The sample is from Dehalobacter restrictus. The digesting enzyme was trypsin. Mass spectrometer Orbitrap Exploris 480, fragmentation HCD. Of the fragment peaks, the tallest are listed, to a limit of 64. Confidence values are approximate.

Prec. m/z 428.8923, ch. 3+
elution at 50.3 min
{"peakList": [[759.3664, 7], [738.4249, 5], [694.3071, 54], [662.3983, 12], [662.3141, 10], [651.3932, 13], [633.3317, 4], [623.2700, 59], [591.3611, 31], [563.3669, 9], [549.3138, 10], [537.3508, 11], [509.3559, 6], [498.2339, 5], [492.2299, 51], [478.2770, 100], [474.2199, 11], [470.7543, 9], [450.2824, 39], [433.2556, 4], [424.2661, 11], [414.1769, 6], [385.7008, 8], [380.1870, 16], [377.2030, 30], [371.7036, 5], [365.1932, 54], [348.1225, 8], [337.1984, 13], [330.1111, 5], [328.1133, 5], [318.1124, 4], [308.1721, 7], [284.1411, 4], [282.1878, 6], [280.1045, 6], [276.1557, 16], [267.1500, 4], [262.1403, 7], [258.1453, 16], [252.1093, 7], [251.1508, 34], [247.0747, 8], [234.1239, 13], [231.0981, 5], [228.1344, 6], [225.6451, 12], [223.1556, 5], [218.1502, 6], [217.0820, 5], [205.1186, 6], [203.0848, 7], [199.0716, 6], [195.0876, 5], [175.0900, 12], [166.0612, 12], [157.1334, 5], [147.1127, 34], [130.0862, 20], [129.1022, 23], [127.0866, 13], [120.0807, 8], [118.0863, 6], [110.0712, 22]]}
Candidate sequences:
#1 IHGGILAMDTEK (99%)
Modified residues: none; Elemental formula: C55H93N15O18S; Cleavages seen: 10 of 11; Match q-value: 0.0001; Protein: Bifunctional purine biosynthesis protein PurH (purH, A0A857DFQ9); Measured neutral mass: 1283.655 Da
What each peak is: 110.07: imm. H, 129.10: y1-H2O, 130.09: y1-NH3, 147.11: y1, 175.09: int(AM-CO), 195.09: int(HG), 199.07: int(DT-H2O), 203.08: int(AM), 217.08: int(DT), 223.16: a2, 228.13: int(GGI), 231.10: int(TE), 247.07: int(MD), 251.15: b2, 252.11: int(HGG), 258.15: y2-H2O, 276.16: y2, 308.17: b3, 318.11: int(AMD), 330.11: int(MDT-H2O), 337.20: a4, 348.12: int(MDT), 365.19: b4, 377.20: y3, 450.28: a5, 474.22: y4-H2O, 478.28: b5, 492.23: y4, 563.37: a6, 591.36: b6, 623.27: y5, 662.40: b7, 694.31: y6